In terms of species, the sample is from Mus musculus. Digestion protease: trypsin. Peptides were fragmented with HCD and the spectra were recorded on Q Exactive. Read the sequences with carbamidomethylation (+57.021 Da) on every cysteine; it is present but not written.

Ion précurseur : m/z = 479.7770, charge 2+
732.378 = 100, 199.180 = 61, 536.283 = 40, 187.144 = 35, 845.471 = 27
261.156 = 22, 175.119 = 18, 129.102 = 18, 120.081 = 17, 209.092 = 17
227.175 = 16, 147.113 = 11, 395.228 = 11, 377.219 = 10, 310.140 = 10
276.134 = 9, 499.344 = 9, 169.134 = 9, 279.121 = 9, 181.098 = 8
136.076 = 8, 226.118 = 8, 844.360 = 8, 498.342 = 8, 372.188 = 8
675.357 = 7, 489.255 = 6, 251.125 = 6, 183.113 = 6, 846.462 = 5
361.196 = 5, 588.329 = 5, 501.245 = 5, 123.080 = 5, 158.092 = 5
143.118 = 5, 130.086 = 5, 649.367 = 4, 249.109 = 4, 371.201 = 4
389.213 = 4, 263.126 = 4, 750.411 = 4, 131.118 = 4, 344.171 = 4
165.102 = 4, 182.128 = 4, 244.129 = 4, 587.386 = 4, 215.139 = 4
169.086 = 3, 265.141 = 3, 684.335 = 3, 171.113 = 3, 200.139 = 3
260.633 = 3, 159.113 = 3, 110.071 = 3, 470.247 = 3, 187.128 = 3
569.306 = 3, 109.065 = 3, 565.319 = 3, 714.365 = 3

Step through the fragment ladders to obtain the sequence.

Precursor record: m/z 479.7770 | charge 2+ | neutral mass 957.539 Da.

From a start of water plus a proton (19.018), the y ions read from the C-terminal end:
y1 175.119: +156.101 = R
y2 361.196: +186.077 = W
y3 489.255: +128.059 = Q
y4 588.329: +99.074 = V
y5 675.357: +87.028 = S
y6 732.378: +57.021 = G
y7 845.471: +113.093 = L/I
Whole peptide (MH+) minus the last y ion: 113.08 = L/I

matched_peptide = ILGSVQWR; calculated_mass = 957.540 Da. The masses do not tell L from I, so that choice is not read from the ladders.

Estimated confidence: very high, 99%
Peak identities:
175.119: y1 +R
361.196: y2 +W
489.255: y3 +Q
588.329: y4 +V
675.357: y5 +S
732.378: y6 +G
845.471: y7 +L
227.175: b2 +IL
158.092: y1-NH3
344.171: y2-NH3
714.365: y6-H2O
199.180: a2
226.118: int GSV-H2O
244.129: int GSV
372.188: int GSVQ
501.245: int SVQW